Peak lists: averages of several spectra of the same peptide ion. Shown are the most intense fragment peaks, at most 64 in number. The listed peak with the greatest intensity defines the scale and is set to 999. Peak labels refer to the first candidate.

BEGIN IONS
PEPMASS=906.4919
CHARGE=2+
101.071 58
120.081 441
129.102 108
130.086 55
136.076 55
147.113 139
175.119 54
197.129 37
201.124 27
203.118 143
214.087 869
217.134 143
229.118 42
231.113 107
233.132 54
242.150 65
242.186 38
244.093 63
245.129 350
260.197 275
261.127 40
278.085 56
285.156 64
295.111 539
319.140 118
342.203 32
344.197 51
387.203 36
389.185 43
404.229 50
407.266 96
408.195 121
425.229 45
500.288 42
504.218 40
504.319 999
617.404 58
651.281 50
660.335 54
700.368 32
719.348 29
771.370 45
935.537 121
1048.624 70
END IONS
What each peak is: y1+ = 147.113; y2+ = 260.197; y3+ = 407.266; y4+ = 504.319; y5+ = 617.404; y8+ = 935.537; y9+ = 1048.624; b2+ = 295.111; b3+ = 408.195; b5+ = 651.281; y1-H2O+ = 129.102; y1-NH3+ = 130.086; y2-H2O+ = 242.186; b2-CH4SO+ = 231.113; b3-CH4SO+ = 344.197; b6-CH4SO+ = 700.368; internal-DL-CO = 201.124; internal-PF-CO = 217.134; internal-DL = 229.118; internal-M[Oxidation]L-CO = 233.132; internal-LQ = 242.150; internal-QD = 244.093; internal-PF = 245.129; internal-M[Oxidation]L = 261.127; internal-LGN = 285.156; internal-GNF = 319.140; internal-DLL = 342.203; internal-M[Oxidation]LQ = 389.185; internal-M[Oxidation]LQD = 504.218; imm Q = 101.071; imm F = 120.081
Plausible peptides:
#1 FM[Oxidation]LQDLLGNFIPFLK, probability 99%
PTMs: oxidation on M2
Formula: C88H134N18O21S
Share of listed intensity explained: 75%
Backbone bonds with an ion: 10 of 14
Protein: Pyruvate/proton symporter BtsT (btsT, P39396)
Protein's organism: Escherichia coli

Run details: Sample: Escherichia coli. Fragmentation | HCD.